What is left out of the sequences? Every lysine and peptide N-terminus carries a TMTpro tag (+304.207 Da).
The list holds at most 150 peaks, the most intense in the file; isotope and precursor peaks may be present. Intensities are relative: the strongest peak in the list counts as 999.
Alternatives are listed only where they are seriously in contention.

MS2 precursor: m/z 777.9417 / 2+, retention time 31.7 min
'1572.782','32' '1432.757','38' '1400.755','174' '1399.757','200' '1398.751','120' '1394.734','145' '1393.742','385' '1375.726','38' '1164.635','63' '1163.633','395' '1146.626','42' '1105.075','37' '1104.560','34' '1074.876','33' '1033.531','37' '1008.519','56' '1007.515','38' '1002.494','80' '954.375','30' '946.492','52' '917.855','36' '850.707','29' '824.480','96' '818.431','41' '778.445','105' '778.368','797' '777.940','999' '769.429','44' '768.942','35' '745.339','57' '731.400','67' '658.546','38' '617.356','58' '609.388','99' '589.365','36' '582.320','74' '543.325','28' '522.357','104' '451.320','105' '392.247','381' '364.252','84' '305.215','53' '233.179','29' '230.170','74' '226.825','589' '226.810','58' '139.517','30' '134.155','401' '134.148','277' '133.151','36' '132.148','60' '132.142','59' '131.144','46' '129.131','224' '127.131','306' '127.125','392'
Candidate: SPGANSQSAK - 99%
Modifications: only the fixed ones
Precursor mass error: +1.9 ppm
Matched intensity: 60%
Backbone bonds with an ion: 7 of 9
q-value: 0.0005
Protein: YdhG-like domain-containing protein (ydeI, Q6MNN3)
Location: 81-90
Taxon: Bdellovibrio bacteriovorus
Observed mass: 1553.869 Da
Order not fixed by the main ion series: P2-A4
Peak labels:
mz,ion
451.320,y1
522.357,y2
609.388,y3
824.480,y5
1163.633,y9
582.320,y9²⁺
392.247,b1
617.356,b4
731.400,b5
818.431,b6
946.492,b7
1033.531,b8
1104.560,b9
364.252,a1
589.365,a4
768.942,prec-H2O²⁺
769.429,prec-NH3²⁺
777.940,prec²⁺
305.215,tag ion
127.125,tag reporter
127.131,tag reporter
129.131,tag reporter
131.144,tag reporter
132.142,tag reporter
132.148,tag reporter
133.151,tag reporter
134.148,tag reporter
134.155,tag reporter
778.445,prec²⁺ M+1
1164.635,y9 M+1

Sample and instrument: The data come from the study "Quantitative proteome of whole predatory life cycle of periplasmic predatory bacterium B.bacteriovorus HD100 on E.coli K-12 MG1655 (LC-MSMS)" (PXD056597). Organism: Bdellovibrio bacteriovorus HD100. Sample details: strain: HD100 and K-12 MG1655; material: cell pellet; genotype: wild type; medium: Ca/HEPES buffer. Peptides were produced with trypsin as the protease. Spectra were acquired on Orbitrap Fusion Lumos.